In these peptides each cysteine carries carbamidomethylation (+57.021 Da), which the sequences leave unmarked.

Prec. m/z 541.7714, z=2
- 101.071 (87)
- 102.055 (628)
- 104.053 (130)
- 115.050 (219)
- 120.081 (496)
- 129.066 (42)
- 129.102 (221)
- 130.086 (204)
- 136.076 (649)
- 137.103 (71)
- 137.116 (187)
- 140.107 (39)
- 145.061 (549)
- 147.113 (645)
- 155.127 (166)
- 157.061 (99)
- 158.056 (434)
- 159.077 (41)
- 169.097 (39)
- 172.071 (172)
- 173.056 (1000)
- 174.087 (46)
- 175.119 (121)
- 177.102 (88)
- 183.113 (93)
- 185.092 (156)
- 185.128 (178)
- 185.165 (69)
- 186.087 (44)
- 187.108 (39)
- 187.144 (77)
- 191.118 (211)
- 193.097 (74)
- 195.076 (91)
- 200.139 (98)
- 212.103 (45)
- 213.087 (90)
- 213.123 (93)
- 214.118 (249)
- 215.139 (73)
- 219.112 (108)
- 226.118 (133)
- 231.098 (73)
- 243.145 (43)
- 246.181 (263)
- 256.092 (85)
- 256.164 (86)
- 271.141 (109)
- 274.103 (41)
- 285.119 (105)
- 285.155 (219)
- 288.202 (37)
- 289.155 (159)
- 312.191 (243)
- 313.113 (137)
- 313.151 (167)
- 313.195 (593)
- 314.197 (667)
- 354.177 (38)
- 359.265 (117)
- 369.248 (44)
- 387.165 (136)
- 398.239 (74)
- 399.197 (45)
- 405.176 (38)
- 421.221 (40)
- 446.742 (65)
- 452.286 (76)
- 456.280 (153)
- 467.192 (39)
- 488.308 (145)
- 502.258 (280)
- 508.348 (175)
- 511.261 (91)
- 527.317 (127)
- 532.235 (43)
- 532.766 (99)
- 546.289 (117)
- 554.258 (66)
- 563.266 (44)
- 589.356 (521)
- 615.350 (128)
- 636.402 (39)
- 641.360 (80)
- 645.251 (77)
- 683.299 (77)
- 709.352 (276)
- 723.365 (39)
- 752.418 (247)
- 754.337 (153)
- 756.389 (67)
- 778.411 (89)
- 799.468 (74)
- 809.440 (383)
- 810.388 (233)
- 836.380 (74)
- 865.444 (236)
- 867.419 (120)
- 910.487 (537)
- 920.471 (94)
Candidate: (carb)-ETGYTELVK (0.99)
Precursor mass error: -0.8 ppm; Explained intensity: 39%; Backbone bonds with an ion: 8 of 8; Protein match: Aspartyl/asparaginyl beta-hydroxylase (ASPH, Q12797); Position in protein: 580-588; Stretches of unproven order: none
Labelled peaks: immonium E (102.055), y1-H2O (129.102), y1-NH3 (130.086), immonium Y (136.076), a1 (145.061), y1 (147.113), b1 (173.056), y2 (246.181), b2-H2O (256.092), b2 (274.103), b3-H2O (313.113), y3 (359.265), y8-H2O++ (446.742), y4 (488.308), prec-H2O++ (532.766), y5 (589.356), y6 (752.418), y7 (809.440), y8 (910.487)

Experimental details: Sample from Homo sapiens. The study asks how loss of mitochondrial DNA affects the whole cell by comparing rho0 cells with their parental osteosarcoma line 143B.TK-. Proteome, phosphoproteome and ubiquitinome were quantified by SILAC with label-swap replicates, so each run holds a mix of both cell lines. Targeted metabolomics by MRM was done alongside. Conditions of this sample: material: cells; strain: 143B.TK- and its rho0 derivative (mixed); method: SILAC labelling, Q Exactive; silac mix: rho0 cells versus parental 143B.TK- cells. Proteolysis was carried out with trypsin. Fragmentation type: HCD.